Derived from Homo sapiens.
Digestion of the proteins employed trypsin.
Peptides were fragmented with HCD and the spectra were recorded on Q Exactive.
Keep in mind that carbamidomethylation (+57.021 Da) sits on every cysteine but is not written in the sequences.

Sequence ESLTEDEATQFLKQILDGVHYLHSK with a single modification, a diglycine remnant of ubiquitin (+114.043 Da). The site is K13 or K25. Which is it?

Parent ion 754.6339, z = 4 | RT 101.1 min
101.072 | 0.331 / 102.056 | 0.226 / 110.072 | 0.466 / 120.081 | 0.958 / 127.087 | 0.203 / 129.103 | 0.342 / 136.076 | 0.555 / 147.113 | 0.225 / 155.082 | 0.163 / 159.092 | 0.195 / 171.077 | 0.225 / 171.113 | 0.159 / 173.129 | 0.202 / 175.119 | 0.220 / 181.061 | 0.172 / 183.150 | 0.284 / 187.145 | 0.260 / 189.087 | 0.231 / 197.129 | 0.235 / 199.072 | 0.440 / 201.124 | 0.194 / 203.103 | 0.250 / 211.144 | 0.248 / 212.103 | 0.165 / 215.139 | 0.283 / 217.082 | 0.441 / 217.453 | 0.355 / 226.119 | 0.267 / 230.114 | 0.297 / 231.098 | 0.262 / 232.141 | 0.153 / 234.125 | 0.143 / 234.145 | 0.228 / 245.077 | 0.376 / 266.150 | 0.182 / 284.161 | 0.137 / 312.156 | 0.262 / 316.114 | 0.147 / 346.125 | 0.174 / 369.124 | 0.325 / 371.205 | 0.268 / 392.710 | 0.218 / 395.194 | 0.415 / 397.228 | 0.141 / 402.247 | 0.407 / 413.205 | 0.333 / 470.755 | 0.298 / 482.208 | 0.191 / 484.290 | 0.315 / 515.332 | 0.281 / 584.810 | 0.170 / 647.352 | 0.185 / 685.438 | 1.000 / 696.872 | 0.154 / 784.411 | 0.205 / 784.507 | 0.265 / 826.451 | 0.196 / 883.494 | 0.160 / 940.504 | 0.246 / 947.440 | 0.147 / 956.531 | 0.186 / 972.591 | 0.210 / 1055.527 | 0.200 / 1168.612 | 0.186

The peptide is ESLTEDEATQFLK[+114.0429]QILDGVHYLHSK, with the modification on K13. Supporting ion data: y3 at 371.205, y8++ at 470.755 and y4 at 484.290. Fit: K13, not K25.

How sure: secure, 99%
Assigned peaks: {"imm(Q)": 101.072, "a1": 102.056, "imm(H)": 110.072, "imm(F)": 120.081, "y1-H2O": 129.103, "imm(Y)": 136.076, "y1": 147.113, "int SL-CO": 173.129, "int LT-CO": 187.145, "a2": 189.087, "int LT-H2O": 197.129, "b2-H2O": 199.072, "int SL": 201.124, "int TE-CO": 203.103, "int TQ-H2O": 212.103, "int LT": 215.139, "b2": 217.082, "int TQ": 230.114, "int TE": 231.098, "y2": 234.145, "int ED": 245.077, "b3-H2O": 312.156, "int DEA": 316.114, "int TED": 346.125, "y3": 371.205, "y6++": 392.710, "b4-H2O": 413.205, "y8++": 470.755, "y4": 484.290, "y10++": 584.810, "y5": 647.352, "y12-NH3++": 696.872, "y6": 784.411, "y13++": 826.451, "y8": 940.504, "y15++": 956.531, "y9": 1055.527, "y10": 1168.612}